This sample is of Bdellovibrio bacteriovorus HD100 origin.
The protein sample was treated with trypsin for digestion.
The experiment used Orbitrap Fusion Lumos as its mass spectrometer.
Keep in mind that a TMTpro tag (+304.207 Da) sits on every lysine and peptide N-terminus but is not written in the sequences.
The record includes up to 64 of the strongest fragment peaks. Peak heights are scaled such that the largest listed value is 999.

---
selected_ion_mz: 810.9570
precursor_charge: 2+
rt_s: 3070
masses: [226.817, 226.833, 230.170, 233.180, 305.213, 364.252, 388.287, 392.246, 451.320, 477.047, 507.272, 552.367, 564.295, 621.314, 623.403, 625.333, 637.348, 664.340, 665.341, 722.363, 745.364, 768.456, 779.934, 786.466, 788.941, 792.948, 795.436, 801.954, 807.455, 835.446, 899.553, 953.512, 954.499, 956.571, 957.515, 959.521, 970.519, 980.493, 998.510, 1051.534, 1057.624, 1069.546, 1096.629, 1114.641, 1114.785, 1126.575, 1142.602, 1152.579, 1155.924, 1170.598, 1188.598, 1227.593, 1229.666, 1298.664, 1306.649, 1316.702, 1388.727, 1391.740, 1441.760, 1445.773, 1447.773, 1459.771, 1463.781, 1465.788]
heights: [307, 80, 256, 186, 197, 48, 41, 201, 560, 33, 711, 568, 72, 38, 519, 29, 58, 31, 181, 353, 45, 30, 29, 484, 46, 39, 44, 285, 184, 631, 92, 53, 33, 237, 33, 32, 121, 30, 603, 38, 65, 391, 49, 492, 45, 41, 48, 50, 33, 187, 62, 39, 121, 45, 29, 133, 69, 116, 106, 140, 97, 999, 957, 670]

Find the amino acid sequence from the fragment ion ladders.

Neutral precursor mass: 1619.899 Da, from m/z 810.9570 at charge 2+.

Series: y; read from: C-terminus; start: water plus a proton (19.018):
y1 451.320: +432.302 = K(+304.21)
y2 552.367: +101.047 = T
y3 623.403: +71.036 = A
y4 786.466: +163.063 = Y
y5 899.553: +113.087 = L/I
y6 956.571: +57.018 = G
y7 1057.624: +101.053 = T
y8 1114.641: +57.017 = G
y9 1229.666: +115.025 = D
From the last y ion to the intact peptide (MH+): 391.24 = S with the terminal +304.21

b series, read from the N-terminus, starting from a proton (1.007):
b1 392.246: +391.239 = S with the terminal +304.21
b2 507.272: +115.026 = D
b3 564.295: +57.023 = G
b4 665.341: +101.046 = T
b5 722.363: +57.022 = G
b6 835.446: +113.083 = L/I
b7 998.510: +163.064 = Y
b8 1069.546: +71.036 = A
b9 1170.598: +101.052 = T
Between the last b ion and the whole peptide (MH+ - H2O): 432.30 = K(+304.21)

The match is SDGTGLYATK (calculated mass 1619.902 Da). The mass differences alone cannot distinguish L from I.

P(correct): 0.99
Peak assignments:
507.272: b2
835.446: b6
998.510: b7
552.367: y2
451.320: y1
623.403: y3
1114.641: y8
786.466: y4
1069.546: b8
722.363: b5
801.954: parent-H2O^2+
956.571: y6
392.246: b1
305.213: tag ion
1170.598: b9
807.455: a6
665.341: b4
970.519: a7
1229.666: y9
899.553: y5
564.295: b3
1057.624: y7
637.348: a4
1152.579: b9-H2O
1096.629: y8-H2O
364.252: a1
1142.602: a9
1051.534: b8-H2O
980.493: b7-H2O
768.456: y4-H2O